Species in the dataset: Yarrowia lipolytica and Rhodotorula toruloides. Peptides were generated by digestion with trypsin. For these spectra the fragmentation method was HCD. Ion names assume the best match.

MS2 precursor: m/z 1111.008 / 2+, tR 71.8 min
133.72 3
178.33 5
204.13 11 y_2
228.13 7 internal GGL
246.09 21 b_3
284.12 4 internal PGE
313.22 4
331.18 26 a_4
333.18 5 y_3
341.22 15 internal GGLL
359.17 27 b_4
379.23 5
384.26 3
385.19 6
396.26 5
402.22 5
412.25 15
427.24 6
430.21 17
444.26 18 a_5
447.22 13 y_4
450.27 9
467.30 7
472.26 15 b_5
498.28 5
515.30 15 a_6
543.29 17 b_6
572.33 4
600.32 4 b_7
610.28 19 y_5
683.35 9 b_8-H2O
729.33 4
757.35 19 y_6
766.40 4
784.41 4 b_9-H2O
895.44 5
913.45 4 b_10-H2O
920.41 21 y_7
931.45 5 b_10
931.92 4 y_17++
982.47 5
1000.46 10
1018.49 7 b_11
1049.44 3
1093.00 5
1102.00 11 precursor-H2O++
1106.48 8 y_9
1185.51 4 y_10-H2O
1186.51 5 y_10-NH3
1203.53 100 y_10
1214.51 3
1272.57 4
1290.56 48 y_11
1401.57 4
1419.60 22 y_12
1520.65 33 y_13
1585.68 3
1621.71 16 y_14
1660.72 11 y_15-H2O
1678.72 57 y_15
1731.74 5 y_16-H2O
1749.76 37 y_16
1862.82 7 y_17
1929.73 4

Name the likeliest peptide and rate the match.
MGGLLAGTTESPGEYFYNEGK, probability 99%

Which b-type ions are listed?
b3, b4, b5, b6, b7, b10 and b11.

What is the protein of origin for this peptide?
Inosine-5'-monophosphate dehydrogenase (FGENESH: predicted gene_1.27, A0A0K3CAJ2, Rhodotorula toruloides), residues 391 to 411; the same sequence is also encoded elsewhere (other genes: 3).